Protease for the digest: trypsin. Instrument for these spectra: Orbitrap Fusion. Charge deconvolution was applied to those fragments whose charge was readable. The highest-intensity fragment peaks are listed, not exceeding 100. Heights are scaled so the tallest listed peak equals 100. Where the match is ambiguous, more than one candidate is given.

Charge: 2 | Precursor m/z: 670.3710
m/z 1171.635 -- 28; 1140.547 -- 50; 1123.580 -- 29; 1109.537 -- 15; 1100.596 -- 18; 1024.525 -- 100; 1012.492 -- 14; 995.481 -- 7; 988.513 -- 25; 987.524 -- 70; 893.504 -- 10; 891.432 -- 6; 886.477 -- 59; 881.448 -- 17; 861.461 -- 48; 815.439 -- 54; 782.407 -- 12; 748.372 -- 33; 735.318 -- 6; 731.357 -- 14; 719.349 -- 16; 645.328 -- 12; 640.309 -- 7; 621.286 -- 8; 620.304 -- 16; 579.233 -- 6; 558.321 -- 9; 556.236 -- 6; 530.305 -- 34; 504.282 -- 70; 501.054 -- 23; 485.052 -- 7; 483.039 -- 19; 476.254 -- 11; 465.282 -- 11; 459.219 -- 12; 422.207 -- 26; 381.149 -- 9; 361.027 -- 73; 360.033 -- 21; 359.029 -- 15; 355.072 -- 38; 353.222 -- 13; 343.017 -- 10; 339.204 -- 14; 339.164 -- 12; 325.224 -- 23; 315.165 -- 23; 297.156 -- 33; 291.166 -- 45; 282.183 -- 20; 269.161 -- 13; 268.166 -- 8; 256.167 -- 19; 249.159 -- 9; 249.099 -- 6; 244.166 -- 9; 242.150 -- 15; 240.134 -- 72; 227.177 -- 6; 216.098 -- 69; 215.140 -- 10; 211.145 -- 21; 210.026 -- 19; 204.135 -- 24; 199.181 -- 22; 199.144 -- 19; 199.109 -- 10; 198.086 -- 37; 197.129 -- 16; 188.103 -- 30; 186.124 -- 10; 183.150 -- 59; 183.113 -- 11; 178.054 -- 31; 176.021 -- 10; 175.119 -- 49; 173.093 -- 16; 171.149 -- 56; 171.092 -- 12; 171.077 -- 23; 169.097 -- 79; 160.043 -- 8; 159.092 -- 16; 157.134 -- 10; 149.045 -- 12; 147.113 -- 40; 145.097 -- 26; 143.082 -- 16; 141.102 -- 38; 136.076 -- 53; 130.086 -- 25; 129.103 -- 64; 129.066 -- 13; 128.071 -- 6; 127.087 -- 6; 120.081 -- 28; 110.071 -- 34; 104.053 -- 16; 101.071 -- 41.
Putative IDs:
#1 APALTAGLDGAINR - high
Modified residues: none
Error: +1.4 ppm
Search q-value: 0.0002
Precursor neutral mass: 1338.727 Da
Order not fixed by the main ion series: A1-P2, G7-L8, G10-N13
Peak assignments: a2 = 141.102, b2 = 169.097, y1 = 175.119, b3 = 240.134, int(AGL) = 242.150, int(PAL) = 282.183, a4 = 325.224, b4 = 353.222, y5 = 530.305, y6 = 645.328, y8 = 815.439, y9 = 886.477, y10 = 987.524, y11 = 1100.596, y12 = 1171.635